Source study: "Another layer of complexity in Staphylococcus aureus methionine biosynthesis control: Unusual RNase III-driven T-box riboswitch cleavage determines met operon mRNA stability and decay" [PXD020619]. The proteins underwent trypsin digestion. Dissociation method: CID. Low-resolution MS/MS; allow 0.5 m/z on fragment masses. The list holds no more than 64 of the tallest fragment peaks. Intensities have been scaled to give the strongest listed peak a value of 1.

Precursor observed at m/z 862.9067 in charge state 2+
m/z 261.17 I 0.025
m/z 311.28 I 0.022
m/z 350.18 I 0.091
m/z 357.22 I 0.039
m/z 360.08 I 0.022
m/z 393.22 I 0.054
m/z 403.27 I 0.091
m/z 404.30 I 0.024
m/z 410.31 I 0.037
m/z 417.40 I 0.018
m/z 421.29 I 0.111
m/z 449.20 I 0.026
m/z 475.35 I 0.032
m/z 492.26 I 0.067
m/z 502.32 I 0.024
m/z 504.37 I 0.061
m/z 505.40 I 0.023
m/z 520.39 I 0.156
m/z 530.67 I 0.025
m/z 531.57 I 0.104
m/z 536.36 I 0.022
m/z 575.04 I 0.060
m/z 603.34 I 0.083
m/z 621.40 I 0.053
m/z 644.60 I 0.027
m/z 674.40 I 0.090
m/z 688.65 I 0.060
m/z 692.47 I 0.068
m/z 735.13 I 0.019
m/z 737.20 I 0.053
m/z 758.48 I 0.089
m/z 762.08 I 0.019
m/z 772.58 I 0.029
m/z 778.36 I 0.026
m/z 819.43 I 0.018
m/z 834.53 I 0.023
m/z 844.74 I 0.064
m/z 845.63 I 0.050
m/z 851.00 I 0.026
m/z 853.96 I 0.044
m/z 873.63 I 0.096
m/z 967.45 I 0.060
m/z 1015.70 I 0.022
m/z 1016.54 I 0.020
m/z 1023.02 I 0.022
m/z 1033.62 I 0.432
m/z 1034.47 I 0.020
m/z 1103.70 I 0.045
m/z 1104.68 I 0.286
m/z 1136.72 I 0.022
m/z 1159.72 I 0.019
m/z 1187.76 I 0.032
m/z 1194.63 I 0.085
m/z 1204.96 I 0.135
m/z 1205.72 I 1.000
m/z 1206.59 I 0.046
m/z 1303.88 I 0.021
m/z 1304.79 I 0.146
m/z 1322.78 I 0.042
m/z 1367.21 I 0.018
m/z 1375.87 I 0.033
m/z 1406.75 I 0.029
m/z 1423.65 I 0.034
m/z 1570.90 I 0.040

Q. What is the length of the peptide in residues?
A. It contains 15 residues.

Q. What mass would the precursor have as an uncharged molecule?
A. From (m/z − 1.00728) × 2 we get 1723.799 Da.

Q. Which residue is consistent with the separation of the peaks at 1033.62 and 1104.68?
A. Between the peaks lies a gap of 71.06, matching alanine (A), for which the residue mass is 71.04.

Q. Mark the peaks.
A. 350.18 is b3; 393.22 is a4; 403.27 is b4-H2O or y3; 421.29 is b4; 502.32 is b5-H2O; 520.39 is b5; 531.57 is y4; 603.34 is b6-H2O or y10^2+; 621.40 is b6; 644.60 is y5; 674.40 is b7-H2O; 688.65 is y12^2+; 692.47 is b7; 758.48 is y6; 834.53 is b8-H2O; 873.63 is y7; 967.45 is b9; 1015.70 is y8-H2O; 1033.62 is y8; 1034.47 is y8 13C; 1104.68 is y9; 1187.76 is y10-H2O; 1194.63 is b11; 1205.72 is y10; 1206.59 is y10 13C; 1304.79 is y11; 1322.78 is b12; 1375.87 is y12; 1406.75 is b13-NH3; 1423.65 is b13; 1570.90 is b14

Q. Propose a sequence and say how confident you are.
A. YADAVTAC(cam)DNIQTFK(+8), probability 99%

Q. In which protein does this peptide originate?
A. Glutamine synthetase (glnA, P0A040), residues 203 to 217 (not unique: other genes encoding it, 3).